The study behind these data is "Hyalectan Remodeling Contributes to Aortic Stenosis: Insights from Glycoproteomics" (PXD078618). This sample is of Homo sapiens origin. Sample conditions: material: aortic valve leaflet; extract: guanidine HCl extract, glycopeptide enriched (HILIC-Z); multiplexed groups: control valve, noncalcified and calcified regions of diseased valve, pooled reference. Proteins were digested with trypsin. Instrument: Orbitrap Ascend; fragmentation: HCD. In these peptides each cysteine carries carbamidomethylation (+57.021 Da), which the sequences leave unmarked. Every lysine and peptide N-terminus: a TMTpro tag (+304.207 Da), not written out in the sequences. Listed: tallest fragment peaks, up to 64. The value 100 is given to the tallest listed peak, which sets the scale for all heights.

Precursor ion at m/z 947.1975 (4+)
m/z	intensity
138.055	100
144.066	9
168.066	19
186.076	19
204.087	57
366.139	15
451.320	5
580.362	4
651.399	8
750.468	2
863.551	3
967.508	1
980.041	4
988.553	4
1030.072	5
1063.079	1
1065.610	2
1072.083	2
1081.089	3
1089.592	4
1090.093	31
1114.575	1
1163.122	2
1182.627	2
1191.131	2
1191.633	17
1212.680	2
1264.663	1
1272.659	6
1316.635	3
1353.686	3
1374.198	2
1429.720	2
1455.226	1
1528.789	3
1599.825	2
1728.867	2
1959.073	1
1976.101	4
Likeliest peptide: N[Glycan:HexNAc5Hex4Fuc1]MTLFSDLVAEK, 0.90
Mods: an N-glycan of composition HexNAc5Hex4Fuc1 on N1 | Formula: C146[13C]14H263N21[15N]4O75S | Theoretical neutral mass: 3784.7606 Da | Precursor error: +0.1 ppm | Intensity explained: 88% | Bond coverage: 7 of 11 | Protein match: Collagen alpha-2(VI) chain (COL6A2, P12110) | Location: 785-796
Explained peaks:
138.055 → ox HexNAc fragment
144.066 → ox HexNAc fragment
168.066 → ox HexNAc-2H2O
186.076 → ox HexNAc-H2O
204.087 → ox HexNAc
366.139 → ox HexHexNAc
451.320 → y1
580.362 → y2
651.399 → y3
750.468 → y4
863.551 → y5
988.553 → Y0(2+)
1065.610 → y7
1090.093 → Y1(2+)
1163.122 → Y1+Fuc(2+)
1191.633 → Y2(2+)
1212.680 → y8
1264.663 → Y2+Fuc(2+)
1272.659 → Y3(2+)
1353.686 → Y4(2+)
1976.101 → Y0